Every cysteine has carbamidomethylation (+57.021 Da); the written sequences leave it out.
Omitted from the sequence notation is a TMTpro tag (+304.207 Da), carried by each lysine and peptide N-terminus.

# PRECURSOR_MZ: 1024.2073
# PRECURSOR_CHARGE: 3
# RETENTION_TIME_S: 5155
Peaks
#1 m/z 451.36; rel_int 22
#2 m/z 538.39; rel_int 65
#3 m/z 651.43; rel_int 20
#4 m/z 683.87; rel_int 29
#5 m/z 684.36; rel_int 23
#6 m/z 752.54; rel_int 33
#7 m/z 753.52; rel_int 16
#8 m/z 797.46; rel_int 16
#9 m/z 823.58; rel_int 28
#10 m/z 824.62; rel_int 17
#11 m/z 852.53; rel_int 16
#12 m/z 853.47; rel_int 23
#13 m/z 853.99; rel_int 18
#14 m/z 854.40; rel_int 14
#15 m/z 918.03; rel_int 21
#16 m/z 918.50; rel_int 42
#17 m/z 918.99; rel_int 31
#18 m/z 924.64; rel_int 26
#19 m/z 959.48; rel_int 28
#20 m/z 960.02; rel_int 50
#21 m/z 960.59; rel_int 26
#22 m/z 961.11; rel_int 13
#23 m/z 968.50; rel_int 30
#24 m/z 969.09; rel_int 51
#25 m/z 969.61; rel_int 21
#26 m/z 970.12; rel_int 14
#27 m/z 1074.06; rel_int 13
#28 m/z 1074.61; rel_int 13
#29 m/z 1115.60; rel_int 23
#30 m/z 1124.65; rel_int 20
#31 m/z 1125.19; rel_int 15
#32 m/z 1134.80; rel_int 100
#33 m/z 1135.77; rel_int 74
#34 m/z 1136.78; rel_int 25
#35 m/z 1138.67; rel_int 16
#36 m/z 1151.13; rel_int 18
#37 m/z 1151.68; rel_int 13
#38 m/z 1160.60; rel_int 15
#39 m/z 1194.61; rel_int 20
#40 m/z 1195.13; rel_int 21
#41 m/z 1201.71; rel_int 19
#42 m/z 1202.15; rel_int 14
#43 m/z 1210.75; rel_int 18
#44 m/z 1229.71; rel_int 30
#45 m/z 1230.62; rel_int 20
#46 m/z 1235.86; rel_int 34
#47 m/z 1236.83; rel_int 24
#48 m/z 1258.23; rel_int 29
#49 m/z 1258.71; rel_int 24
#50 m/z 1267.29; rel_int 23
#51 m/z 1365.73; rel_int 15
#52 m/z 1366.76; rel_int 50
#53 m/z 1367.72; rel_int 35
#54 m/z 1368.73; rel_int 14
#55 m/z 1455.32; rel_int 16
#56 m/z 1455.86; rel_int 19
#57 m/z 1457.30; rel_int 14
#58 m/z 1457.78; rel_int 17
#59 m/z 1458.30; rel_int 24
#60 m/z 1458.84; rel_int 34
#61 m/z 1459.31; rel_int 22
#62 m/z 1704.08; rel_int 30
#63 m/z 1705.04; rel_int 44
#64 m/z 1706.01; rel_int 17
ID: ETFTCTADHPELETPLTATISK (0.90)
PTMs: only the fixed ones
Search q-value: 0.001
Residues whose order the peaks leave open: E1-F3, T4-A7, D8-H9, P10-L12, P15-L16
Peak labels:
* 451.36 = y1
* 538.39 = y2
* 651.43 = y3
* 684.36 = b9^2
* 752.54 = y4
* 753.52 = y4 M+1
* 797.46 = b11^2 or y19^3
* 823.58 = y5
* 824.62 = y5 M+1
* 852.53 = y13^2
* 853.99 = b12^2
* 918.50 = b13^2
* 924.64 = y6
* 960.02 = b14-H2O^2
* 969.09 = b14^2
* 1074.06 = b16^2
* 1115.60 = b7
* 1124.65 = b17^2
* 1134.80 = y8
* 1135.77 = y8 M+1
* 1151.13 = b18-H2O^2
* 1195.13 = y19^2
* 1201.71 = b19-H2O^2
* 1210.75 = b19^2
* 1235.86 = y9
* 1236.83 = y9 M+1
* 1258.23 = b20-H2O^2
* 1267.29 = b20^2
* 1704.08 = y13

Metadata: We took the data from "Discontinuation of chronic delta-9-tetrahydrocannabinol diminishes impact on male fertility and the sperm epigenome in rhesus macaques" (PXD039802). The material is from Macaca mulatta. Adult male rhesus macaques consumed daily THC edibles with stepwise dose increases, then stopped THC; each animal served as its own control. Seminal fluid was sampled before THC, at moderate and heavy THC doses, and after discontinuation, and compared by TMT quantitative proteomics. The sample: run type: fraction series; material: seminal fluid; mixed conditions: pre-THC, moderate THC, heavy THC and post-discontinuation samples plus pooled reference. The digestion used trypsin. Measured on Orbitrap Fusion. Fragment m/z values are accurate only to about 0.5.